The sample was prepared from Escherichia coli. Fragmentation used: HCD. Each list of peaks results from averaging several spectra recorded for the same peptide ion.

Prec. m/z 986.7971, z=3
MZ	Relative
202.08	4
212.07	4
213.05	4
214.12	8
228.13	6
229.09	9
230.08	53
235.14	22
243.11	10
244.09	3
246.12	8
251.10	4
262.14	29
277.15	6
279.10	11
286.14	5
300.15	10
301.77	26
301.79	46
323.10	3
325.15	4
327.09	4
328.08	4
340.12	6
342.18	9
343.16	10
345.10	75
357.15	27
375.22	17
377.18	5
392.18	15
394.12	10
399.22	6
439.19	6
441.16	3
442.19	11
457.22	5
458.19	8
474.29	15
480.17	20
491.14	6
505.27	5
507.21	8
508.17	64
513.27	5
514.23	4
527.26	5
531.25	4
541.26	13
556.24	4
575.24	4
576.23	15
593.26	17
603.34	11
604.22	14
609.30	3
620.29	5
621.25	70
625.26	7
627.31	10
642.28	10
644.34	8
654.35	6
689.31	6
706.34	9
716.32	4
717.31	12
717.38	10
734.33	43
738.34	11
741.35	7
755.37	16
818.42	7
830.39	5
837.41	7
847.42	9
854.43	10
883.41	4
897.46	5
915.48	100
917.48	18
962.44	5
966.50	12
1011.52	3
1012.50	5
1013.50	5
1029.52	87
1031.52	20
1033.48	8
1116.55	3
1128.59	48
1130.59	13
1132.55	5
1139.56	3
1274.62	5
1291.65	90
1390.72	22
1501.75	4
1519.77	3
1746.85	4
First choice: NDDYLILDAVNNQVY(+79.97)VNPTNEVIDK
Posterior probability: 99%
Not ruled out: none
Theoretical neutral mass: 2957.3696 Da | Intensity explained: 67% | Bond coverage: 18 of 24 | Protein: Phosphoenolpyruvate-protein phosphotransferase (ptsI, P08839) | Position in protein: 214-238 | Species: Escherichia coli | Residues whose order the peaks leave open: N1-D2, N11-Y15, D24-K25
Peak assignments:
262.14: y2
375.22: y3
474.29: y4
603.34: y5
717.38: y6
818.42: y7
915.48: y8
1029.52: y9
1128.59: y10
230.08: b2
345.10: b3
508.17: b4
621.25: b5
734.33: b6
847.42: b7
962.44: b8
1033.48: b9
1132.55: b10
897.46: y8-H2O
1012.50: y9-NH3
212.07: b2-H2O
213.05: b2-NH3
327.09: b3-H2O
328.08: b3-NH3
491.14: b4-NH3
604.22: b5-NH3
716.32: b6-H2O
717.31: b6-NH3
830.39: b7-NH3
202.08: a2
480.17: a4
593.26: a5
706.34: a6
214.12: int(VN)
228.13: int(QV)
229.09: int(NN)
243.11: int(NQ)
244.09: int(NE)
251.10: int(DY-CO)
277.15: int(YL)
279.10: int(DY)
286.14: int(DAV)
300.15: int(LDA)
325.15: int(NEV-H2O)
342.18: int(NQV)
343.16: int(NEV)
357.15: int(NNQ)
392.18: int(DYL)
394.12: int(DDY)
399.22: int(LDAV)
442.19: int(PTNE)
457.22: int(EVID)
505.27: int(DYLI)
507.21: int(DDYL)
541.26: int(PTNEV)
654.35: int(PTNEVI)
1013.50: y9-NH3 M+1